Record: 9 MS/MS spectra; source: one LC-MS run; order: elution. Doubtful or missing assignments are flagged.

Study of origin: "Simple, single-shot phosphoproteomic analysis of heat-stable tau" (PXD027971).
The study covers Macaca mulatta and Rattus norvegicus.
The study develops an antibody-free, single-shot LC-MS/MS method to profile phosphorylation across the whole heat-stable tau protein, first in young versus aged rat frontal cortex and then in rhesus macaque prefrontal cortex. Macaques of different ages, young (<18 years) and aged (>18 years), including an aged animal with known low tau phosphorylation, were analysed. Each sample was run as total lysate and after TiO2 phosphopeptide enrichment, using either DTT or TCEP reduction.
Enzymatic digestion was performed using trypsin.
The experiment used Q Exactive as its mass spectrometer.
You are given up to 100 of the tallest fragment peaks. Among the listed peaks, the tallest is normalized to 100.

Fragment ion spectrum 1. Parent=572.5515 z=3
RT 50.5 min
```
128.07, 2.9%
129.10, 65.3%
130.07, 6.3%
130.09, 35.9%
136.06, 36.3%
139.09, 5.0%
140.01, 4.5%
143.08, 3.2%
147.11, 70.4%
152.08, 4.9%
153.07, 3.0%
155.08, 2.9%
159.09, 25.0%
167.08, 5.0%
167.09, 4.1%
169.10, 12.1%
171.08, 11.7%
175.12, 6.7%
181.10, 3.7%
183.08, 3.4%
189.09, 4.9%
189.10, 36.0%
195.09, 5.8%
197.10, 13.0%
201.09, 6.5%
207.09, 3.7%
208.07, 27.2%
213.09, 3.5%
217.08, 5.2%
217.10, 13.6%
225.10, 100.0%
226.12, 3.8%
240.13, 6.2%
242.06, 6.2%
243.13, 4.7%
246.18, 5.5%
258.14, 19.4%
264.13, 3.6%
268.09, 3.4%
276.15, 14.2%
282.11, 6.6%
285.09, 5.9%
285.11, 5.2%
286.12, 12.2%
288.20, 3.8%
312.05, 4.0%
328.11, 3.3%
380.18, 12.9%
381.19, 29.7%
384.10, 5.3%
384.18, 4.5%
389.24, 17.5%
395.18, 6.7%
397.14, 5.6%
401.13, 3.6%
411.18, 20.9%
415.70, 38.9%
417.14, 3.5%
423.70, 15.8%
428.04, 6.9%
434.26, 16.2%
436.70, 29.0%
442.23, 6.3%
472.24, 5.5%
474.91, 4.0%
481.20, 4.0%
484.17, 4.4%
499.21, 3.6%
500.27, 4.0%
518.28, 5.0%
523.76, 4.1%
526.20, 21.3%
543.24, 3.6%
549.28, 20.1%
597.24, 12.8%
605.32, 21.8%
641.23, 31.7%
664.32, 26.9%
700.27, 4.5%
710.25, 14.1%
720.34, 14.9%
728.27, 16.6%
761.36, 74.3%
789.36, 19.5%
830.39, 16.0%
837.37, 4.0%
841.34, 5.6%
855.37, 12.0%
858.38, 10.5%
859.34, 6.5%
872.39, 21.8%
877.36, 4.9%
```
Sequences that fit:
#1 SHWDDSTS[Phospho]DSELEK	fairly confident, 95%
Modifications: phosphorylation on S8; Precursor error: -1.9 ppm; Backbone bonds with an ion: 11 of 13
Annotation: 147.11 is y1, 276.15 is y2, 389.24 is y3, 518.28 is y4, 605.32 is y5, 720.34 is y6, 225.10 is b2, 411.18 is b3, 526.20 is b4, 641.23 is b5, 728.27 is b6, 129.10 is y1-H2O, 130.09 is y1-NH3, 258.14 is y2-H2O, 130.07 is y2-NH3++, 500.27 is y4-H2O, 789.36 is y7-H3PO4, 395.18 is y7-H3PO4++, 207.09 is b2-H2O, 710.25 is b6-H2O, 197.10 is a2, 700.27 is a6, 159.09 is W immonium

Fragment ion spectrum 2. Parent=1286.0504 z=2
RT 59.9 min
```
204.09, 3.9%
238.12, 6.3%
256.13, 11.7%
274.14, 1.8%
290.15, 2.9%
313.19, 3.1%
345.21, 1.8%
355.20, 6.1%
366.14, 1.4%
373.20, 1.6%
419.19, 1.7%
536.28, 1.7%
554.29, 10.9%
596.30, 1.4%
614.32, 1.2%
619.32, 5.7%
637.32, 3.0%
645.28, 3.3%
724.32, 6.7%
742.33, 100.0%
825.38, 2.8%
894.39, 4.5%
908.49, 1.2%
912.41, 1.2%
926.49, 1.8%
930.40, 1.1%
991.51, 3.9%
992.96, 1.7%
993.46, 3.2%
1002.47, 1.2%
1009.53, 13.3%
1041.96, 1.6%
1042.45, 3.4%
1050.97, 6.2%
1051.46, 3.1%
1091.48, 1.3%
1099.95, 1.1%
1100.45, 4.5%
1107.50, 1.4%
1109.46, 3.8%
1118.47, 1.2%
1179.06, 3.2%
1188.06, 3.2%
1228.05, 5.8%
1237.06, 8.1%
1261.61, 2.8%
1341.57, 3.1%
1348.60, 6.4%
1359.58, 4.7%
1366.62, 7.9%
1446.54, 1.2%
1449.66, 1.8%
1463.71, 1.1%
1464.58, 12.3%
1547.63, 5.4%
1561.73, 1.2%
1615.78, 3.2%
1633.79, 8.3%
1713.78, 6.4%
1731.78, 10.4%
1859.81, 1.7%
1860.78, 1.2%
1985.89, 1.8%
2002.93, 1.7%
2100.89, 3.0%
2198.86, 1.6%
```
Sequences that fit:
#1 ATTVPGSPSKT[Phospho]PEEVST[Phospho]PPEEDR	fairly confident, 95%
Modifications: phosphorylation on T11 and phosphorylation on T17; Precursor error: +1.4 ppm; Backbone bonds with an ion: 11 of 22
Annotation: 290.15 is y2, 419.19 is y3, 645.28 is y5, 742.33 is y6, 1109.46 is y9, 1464.58 is y12, 2198.86 is y19, 1099.95 is y19++, 274.14 is b3, 373.20 is b4, 614.32 is b7, 926.49 is b10, 1107.50 is b11, 1561.73 is b15, 724.32 is y6-H2O, 825.38 is y7-H3PO4, 912.41 is y8-H3PO4, 1366.62 is y12-H3PO4, 1547.63 is y13-H3PO4, 1859.81 is y16-H3PO4, 930.40 is y16-H3PO4++, 2100.89 is y19-H3PO4, 1050.97 is y19-H3PO4++, 256.13 is b3-H2O, 355.20 is b4-H2O, 596.30 is b7-H2O, 908.49 is b10-H2O, 1009.53 is b11-H3PO4, 1463.71 is b15-H3PO4, 1731.78 is b17-H3PO4, 345.21 is a4, 1237.06 is precursor-H3PO4++, 313.19 is int. PSK, 554.29 is int. PGSPSK

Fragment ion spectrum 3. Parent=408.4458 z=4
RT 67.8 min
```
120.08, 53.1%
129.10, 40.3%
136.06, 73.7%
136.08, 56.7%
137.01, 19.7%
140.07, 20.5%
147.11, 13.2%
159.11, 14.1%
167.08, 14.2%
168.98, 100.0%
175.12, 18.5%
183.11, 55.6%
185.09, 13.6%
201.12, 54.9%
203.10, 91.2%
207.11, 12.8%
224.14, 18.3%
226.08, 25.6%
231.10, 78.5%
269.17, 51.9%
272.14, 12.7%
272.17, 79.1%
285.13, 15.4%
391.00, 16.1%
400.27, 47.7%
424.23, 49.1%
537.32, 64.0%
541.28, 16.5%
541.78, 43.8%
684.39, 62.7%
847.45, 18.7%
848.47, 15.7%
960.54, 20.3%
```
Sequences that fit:
#1 TEVS[Phospho]SSIYFHKPR	tentative, 50%
#2 TEVSS[Phospho]SIYFHKPR	doubtful, 30%
#3 TEVSSS[Phospho]IYFHKPR	doubtful, 15%
Protein: G-protein coupled receptors family 1 profile domain-containing protein (EGK_01804, A0A8J8YNU6); Protein's organism: Macaca mulatta
Annotation (top candidate): 175.12 is y1, 272.17 is y2, 400.27 is y3, 537.32 is y4, 269.17 is y4++, 684.39 is y5, 847.45 is y6, 424.23 is y6++, 960.54 is y7, 231.10 is b2, 203.10 is a2, 183.11 is int. SI-H2O, 201.12 is int. SI, 285.13 is int. FH, 120.08 is F immonium, 136.08 is Y immonium

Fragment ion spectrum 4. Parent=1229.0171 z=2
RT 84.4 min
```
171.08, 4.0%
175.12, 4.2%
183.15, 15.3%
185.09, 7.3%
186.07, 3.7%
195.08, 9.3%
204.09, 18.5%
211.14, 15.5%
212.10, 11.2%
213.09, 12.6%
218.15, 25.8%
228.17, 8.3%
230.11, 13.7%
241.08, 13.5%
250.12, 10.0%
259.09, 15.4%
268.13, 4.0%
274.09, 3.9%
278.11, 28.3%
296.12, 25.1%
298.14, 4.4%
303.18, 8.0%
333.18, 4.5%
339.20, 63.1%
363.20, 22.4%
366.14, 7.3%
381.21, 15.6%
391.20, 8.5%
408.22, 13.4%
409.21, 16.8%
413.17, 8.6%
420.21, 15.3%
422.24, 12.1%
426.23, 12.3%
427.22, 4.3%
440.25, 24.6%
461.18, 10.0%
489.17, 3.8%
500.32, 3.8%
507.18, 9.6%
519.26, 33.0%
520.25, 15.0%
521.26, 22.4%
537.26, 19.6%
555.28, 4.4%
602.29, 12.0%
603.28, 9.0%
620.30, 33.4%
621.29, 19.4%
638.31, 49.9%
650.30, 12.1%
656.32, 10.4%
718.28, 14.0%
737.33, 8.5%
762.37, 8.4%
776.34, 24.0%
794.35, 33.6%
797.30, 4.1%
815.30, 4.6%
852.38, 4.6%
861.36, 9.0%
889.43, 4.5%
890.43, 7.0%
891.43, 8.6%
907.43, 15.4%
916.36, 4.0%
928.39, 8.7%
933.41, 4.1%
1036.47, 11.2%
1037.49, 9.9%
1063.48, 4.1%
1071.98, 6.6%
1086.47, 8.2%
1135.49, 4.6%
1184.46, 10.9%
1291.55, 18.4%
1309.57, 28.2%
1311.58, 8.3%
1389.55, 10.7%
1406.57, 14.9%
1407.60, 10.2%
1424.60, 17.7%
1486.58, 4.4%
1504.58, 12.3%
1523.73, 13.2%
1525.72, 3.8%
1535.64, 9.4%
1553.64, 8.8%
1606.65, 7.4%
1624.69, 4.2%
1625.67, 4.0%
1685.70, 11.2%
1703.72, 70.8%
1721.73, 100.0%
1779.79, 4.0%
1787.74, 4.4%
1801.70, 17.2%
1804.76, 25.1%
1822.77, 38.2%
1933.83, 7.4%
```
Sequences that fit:
#1 ES[Phospho]PLQTPAEDGSEELGSETSDAK	fairly confident, 85%
#2 ESPLQT[Phospho]PAEDGSEELGSETSDAK	doubtful, 10%
Modifications: phosphorylation on S2; Precursor error: +3.3 ppm; Backbone bonds with an ion: 16 of 22
Annotation (top candidate): 218.15 is y2, 333.18 is y3, 420.21 is y4, 521.26 is y5, 650.30 is y6, 737.33 is y7, 794.35 is y8, 907.43 is y9, 1036.47 is y10, 1309.57 is y13, 1424.60 is y14, 1553.64 is y15, 1624.69 is y16, 1721.73 is y17, 861.36 is y17++, 1822.77 is y18, 507.18 is b4, 776.34 is y8-H2O, 889.43 is y9-H2O, 1291.55 is y13-H2O, 1406.57 is y14-H2O, 1535.64 is y15-H2O, 1606.65 is y16-H2O, 1703.72 is y17-H2O, 1804.76 is y18-H2O, 1933.83 is y19-NH3, 1071.98 is y21-H2O++, 296.12 is b3-H3PO4, 409.21 is b4-H3PO4, 489.17 is b4-H2O, 537.26 is b5-H3PO4, 638.31 is b6-H3PO4, 718.28 is b6-H2O, 183.15 is int. PL-CO, 211.14 is int. PL, 212.10 is int. QT-H2O, 230.11 is int. QT, 241.08 is int. EE-H2O, 259.09 is int. EE, 298.14 is int. PAE, 339.20 is int. PLQ, 413.17 is int. PAED, 440.25 is int. PLQT

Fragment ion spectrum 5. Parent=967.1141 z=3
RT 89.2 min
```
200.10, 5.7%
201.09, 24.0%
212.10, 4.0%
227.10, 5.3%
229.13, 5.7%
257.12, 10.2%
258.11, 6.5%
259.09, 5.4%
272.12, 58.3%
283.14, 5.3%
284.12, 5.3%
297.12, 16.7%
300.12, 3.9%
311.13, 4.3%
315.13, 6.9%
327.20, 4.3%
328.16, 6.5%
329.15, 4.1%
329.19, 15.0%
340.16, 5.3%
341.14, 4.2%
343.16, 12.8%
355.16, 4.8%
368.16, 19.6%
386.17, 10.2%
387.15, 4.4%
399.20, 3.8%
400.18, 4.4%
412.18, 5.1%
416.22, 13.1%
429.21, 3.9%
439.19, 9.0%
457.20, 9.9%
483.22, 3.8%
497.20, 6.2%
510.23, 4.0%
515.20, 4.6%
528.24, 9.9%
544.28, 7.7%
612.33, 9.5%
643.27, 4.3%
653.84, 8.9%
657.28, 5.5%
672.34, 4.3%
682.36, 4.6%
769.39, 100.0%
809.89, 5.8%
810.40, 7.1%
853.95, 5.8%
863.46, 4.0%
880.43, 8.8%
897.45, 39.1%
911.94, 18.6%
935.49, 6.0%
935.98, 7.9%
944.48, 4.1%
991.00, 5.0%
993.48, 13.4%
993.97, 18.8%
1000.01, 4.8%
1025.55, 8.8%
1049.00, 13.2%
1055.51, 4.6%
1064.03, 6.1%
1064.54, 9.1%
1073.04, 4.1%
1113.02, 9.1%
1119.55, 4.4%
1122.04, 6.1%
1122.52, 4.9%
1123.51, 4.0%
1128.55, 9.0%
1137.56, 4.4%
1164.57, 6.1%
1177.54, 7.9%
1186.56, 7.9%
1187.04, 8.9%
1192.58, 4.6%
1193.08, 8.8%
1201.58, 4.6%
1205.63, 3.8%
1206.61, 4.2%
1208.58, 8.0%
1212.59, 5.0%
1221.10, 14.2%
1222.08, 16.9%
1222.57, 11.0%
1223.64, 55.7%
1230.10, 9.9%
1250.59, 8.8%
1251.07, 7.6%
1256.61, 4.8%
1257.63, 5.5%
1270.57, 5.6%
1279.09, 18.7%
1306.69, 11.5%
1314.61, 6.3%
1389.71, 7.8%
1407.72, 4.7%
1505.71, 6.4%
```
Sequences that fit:
#1 AAEAGGAEEQYGFLTT[Phospho]PTKQPGAQSPGR	confident, 98%
Modifications: phosphorylation on T16; Precursor error: +0.7 ppm; Backbone bonds with an ion: 18 of 27
Annotation: 329.19 is y3, 416.22 is y4, 544.28 is y5, 672.34 is y7, 769.39 is y8, 897.45 is y9, 1025.55 is y10, 1223.64 is y12, 612.33 is y12++, 1505.71 is y14, 809.89 is y15++, 911.94 is y17++, 993.48 is y18++, 1122.04 is y20++, 1186.56 is y21++, 1222.08 is y22++, 1250.59 is y23++, 1279.09 is y24++, 1314.61 is y25++, 272.12 is b3, 343.16 is b4, 400.18 is b5, 457.20 is b6, 528.24 is b7, 657.28 is b8, 399.20 is y4-NH3, 200.10 is y4-NH3++, 328.16 is y7-NH3++, 880.43 is y9-NH3, 1205.63 is y12-H2O, 1206.61 is y12-NH3, 1306.69 is y13-H3PO4, 653.84 is y13-H3PO4++, 1407.72 is y14-H3PO4, 944.48 is y18-H3PO4++, 1049.00 is y19-NH3++, 1073.04 is y20-H3PO4++, 1113.02 is y20-H2O++, 1137.56 is y21-H3PO4++, 1177.54 is y21-H2O++, 1201.58 is y23-H3PO4++, 1230.10 is y24-H3PO4++, 1270.57 is y24-NH3++, 439.19 is b6-H2O, 510.23 is b7-H2O, 429.21 is a6, 201.09 is int. AE, 257.12 is int. GAQ, 258.11 is int. EQ, 259.09 is int. EE, 283.14 is int. QPG, 315.13 is int. EAGG, 327.20 is int. PTK, 329.15 is int. AEAG, 387.15 is int. EEQ, 993.97 is y18++ isotope

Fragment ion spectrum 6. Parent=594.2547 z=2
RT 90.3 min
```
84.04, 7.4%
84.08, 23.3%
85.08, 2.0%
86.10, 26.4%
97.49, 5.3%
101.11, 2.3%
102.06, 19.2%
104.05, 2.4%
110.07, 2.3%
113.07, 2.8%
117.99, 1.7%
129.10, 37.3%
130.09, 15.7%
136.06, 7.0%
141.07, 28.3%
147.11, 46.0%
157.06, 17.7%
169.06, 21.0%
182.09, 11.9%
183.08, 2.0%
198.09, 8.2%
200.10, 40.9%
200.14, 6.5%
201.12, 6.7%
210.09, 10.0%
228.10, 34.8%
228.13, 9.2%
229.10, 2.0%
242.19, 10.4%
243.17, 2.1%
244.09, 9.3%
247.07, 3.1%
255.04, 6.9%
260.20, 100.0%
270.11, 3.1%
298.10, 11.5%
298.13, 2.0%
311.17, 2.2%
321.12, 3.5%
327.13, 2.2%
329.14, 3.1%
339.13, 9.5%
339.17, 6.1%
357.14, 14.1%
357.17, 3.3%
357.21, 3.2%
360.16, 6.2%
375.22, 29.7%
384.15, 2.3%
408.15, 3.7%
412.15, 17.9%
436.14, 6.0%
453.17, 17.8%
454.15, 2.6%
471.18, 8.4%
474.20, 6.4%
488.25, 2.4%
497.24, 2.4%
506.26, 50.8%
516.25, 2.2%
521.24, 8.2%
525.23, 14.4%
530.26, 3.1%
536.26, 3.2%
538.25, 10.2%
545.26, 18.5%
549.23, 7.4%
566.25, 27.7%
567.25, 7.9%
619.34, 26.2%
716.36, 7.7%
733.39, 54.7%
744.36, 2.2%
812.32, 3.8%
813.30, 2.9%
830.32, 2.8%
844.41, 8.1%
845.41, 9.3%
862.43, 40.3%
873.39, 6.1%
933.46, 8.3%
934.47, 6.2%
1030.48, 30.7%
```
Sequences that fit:
#1 SS[Phospho]AENIMDLK	leaning, 75%
#2 S[Phospho]SAENIMDLK	doubtful, 25%
Annotation (top candidate): 147.11 is y1, 260.20 is y2, 375.22 is y3, 506.26 is y4, 619.34 is y5, 733.39 is y6, 862.43 is y7, 933.46 is y8, 255.04 is b2, 129.10 is y1-H2O, 130.09 is y1-NH3, 242.19 is y2-H2O, 243.17 is y2-NH3, 357.21 is y3-H2O, 488.25 is y4-H2O, 716.36 is y6-NH3, 844.41 is y7-H2O, 845.41 is y7-NH3, 157.06 is b2-H3PO4, 228.10 is b3-H3PO4, 357.14 is b4-H3PO4, 471.18 is b5-H3PO4, 830.32 is b8-H3PO4, 545.26 is precursor-H3PO4++, 200.14 is int. NI-CO, 228.13 is int. NI, 244.09 is int. EN, 247.07 is int. MD, 339.17 is int. ENI-H2O, 357.17 is int. ENI, 360.16 is int. IMD, 474.20 is int. NIMD, 84.04 is E-H2O immonium, 84.08 is K-NH3 immonium, 86.10 is L/I immonium, 101.11 is K immonium, 102.06 is E immonium, 104.05 is M immonium, 229.10 is b3-H3PO4 isotope

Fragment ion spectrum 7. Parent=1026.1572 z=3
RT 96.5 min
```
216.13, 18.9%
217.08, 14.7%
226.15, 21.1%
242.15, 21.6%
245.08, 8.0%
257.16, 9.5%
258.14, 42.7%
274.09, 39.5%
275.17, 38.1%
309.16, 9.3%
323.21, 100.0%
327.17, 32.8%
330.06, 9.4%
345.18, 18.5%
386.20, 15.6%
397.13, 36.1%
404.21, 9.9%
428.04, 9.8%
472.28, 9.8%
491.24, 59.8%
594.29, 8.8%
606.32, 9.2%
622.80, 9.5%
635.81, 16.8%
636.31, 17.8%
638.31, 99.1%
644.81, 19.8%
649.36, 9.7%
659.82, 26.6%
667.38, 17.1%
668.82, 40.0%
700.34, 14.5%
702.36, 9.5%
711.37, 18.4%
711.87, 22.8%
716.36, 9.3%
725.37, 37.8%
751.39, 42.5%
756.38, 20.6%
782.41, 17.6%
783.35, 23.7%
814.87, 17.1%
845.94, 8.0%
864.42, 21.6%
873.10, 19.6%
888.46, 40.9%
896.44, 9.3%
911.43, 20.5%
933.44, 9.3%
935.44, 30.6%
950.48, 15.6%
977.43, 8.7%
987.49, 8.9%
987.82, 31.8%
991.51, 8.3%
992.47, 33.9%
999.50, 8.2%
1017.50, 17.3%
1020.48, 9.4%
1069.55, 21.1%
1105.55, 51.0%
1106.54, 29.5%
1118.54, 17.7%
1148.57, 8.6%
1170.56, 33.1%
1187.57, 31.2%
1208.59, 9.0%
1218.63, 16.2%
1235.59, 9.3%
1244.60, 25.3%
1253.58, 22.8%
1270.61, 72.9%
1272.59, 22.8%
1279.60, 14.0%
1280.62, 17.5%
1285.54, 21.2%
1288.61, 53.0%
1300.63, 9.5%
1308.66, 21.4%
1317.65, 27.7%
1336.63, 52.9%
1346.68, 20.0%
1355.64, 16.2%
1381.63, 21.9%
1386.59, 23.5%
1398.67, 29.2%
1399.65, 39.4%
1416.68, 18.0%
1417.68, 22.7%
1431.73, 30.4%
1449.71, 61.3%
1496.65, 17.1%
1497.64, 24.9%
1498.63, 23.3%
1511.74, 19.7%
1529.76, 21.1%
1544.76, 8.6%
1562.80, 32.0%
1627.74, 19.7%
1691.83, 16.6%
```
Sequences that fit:
#1 ESKPPKPADEEAGIIQTS[Phospho]TEHIFSEQK	fairly confident, 95%
Modifications: phosphorylation on S18; Precursor error: +1.9 ppm; Backbone bonds with an ion: 17 of 26
Annotation: 275.17 is y2, 404.21 is y3, 491.24 is y4, 638.31 is y5, 751.39 is y6, 888.46 is y7, 1017.50 is y8, 1118.54 is y9, 1285.54 is y10, 1386.59 is y11, 1627.74 is y13, 911.43 is y24+++, 217.08 is b2, 345.18 is b3, 667.38 is b6, 1279.60 is b12, 1336.63 is b13, 668.82 is b13++, 1449.71 is b14, 725.37 is b14++, 1562.80 is b15, 845.94 is b16++, 257.16 is y2-H2O, 258.14 is y2-NH3, 386.20 is y3-H2O, 999.50 is y8-H2O, 1187.57 is y10-H3PO4, 594.29 is y10-H3PO4++, 1288.61 is y11-H3PO4, 644.81 is y11-H3PO4++, 1416.68 is y12-H3PO4, 1496.65 is y12-H2O, 1529.76 is y13-H3PO4, 1317.65 is y24-H3PO4++, 327.17 is b3-H2O, 649.36 is b6-H2O, 659.82 is b13-H2O++, 716.36 is b14-H2O++, 1020.48 is precursor-NH3+++, 216.13 is int. SK, 226.15 is int. KP, 242.15 is int. IQ, 245.08 is int. DE, 323.21 is int. KPP, 606.32 is int. PPKPAD, 1417.68 is y12-H3PO4 isotope, 1497.64 is y12-H2O isotope

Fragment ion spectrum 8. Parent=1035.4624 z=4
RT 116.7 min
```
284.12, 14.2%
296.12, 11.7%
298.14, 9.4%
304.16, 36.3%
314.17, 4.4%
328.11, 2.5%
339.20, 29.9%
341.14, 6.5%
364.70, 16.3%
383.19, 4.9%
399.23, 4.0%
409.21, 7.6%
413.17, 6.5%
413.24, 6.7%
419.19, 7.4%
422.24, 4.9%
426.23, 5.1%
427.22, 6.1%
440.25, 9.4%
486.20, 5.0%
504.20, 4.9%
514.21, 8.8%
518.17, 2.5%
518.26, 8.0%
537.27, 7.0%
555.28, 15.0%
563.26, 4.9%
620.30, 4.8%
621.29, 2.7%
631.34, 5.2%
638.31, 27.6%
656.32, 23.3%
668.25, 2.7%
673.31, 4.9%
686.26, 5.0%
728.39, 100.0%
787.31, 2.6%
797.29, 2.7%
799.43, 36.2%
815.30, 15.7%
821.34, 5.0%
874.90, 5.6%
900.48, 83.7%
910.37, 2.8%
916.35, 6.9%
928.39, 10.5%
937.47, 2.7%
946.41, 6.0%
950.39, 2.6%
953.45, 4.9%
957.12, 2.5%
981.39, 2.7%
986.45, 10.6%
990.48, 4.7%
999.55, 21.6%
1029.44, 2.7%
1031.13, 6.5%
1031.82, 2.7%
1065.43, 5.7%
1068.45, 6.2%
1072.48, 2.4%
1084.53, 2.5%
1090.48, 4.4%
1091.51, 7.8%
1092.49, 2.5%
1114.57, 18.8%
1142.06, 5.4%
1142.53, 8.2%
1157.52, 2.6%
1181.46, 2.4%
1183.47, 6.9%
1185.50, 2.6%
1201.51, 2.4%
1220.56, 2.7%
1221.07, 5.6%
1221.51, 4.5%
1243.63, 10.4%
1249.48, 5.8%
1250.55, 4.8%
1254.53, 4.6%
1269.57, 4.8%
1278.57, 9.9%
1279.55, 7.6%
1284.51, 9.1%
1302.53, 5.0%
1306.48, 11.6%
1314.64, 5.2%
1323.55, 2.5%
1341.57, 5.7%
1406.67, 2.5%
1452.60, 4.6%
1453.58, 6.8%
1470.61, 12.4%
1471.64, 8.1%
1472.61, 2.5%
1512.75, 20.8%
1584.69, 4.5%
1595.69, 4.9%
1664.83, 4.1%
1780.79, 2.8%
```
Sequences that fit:
#1 ESPLQTPAEDGSEELGSETSDAKST[Phospho]PTAEDVTAPLVDER	tentative, 55%
#2 ESPLQTPAEDGSEELGSETSDAKS[Phospho]TPTAEDVTAPLVDER	doubtful, 35%
Annotation (top candidate): 304.16 is y2, 419.19 is y3, 518.26 is y4, 631.34 is y5, 728.39 is y6, 364.70 is y6++, 799.43 is y7, 900.48 is y8, 999.55 is y9, 1114.57 is y10, 1314.64 is y12, 1512.75 is y14, 1780.79 is y16, 990.48 is y18++, 1091.51 is y20++, 1278.57 is y24++, 427.22 is b4, 555.28 is b5, 656.32 is b6, 953.45 is b9, 1341.57 is b13, 1470.61 is b14, 1269.57 is y24-H2O++, 1584.69 is y30-H2O++, 296.12 is b3-H2O, 409.21 is b4-H2O, 537.27 is b5-H2O, 638.31 is b6-H2O, 1452.60 is b14-H2O, 1453.58 is b14-NH3, 399.23 is a4, 298.14 is int. PAE, 339.20 is int. PLQ, 413.17 is int. PAED, 426.23 is int. SPLQ, 440.25 is int. PLQT, 514.21 is int. PTAED

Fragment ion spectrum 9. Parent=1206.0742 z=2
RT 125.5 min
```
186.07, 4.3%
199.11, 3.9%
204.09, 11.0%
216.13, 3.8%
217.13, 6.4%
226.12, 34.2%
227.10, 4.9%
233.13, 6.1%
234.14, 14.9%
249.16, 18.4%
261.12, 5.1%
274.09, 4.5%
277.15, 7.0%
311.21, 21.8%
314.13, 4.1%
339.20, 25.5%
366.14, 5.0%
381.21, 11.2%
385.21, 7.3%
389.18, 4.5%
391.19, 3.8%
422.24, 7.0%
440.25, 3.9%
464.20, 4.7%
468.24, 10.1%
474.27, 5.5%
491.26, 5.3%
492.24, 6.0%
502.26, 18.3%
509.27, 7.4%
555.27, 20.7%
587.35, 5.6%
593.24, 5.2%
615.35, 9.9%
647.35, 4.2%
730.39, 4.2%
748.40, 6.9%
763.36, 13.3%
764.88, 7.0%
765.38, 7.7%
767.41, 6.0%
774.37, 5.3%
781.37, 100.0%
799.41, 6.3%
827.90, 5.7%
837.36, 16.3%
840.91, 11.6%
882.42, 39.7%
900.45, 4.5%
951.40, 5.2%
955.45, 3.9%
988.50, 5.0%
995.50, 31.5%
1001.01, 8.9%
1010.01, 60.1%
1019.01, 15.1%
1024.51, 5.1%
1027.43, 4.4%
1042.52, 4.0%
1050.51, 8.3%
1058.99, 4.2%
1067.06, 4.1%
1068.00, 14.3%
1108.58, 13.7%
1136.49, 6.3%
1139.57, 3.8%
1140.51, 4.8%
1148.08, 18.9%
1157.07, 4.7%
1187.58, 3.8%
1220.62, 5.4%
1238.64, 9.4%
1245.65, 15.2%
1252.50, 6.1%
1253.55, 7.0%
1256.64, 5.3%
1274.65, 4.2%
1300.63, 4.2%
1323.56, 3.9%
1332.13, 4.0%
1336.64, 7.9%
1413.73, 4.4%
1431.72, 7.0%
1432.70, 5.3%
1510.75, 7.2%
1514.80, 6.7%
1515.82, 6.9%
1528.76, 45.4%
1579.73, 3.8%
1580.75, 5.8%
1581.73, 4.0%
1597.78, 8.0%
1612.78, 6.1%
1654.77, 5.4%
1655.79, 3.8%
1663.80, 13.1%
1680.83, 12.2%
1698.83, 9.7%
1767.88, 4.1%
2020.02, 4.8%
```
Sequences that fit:
#1 YLPGAITS[Phospho]PGEHILTPESSFSK	fairly confident, 85%
#2 another sequence or form	doubtful, 15%
Modifications: phosphorylation on S8; Precursor error: -4.9 ppm; Backbone bonds with an ion: 14 of 21
Annotation: 234.14 is y2, 381.21 is y3, 468.24 is y4, 555.27 is y5, 781.37 is y7, 882.42 is y8, 995.50 is y9, 1108.58 is y10, 1245.65 is y11, 1431.72 is y13, 1528.76 is y14, 764.88 is y14++, 955.45 is y17++, 1068.00 is y20++, 277.15 is b2, 502.26 is b5, 615.35 is b6, 216.13 is y2-H2O, 763.36 is y7-H2O, 1510.75 is y14-H2O, 1597.78 is y15-H3PO4, 1698.83 is y16-H3PO4, 1019.01 is y20-H3PO4++, 1058.99 is y20-H2O++, 1612.78 is b15-H2O, 249.16 is a2, 474.27 is a5, 587.35 is a6, 199.11 is int. TP, 226.12 is int. PGA, 227.10 is int. PE, 314.13 is int. PES, 339.20 is int. LPGA, 440.25 is int. PGAIT, 647.35 is int. PGEHIL, 765.38 is y14++ isotope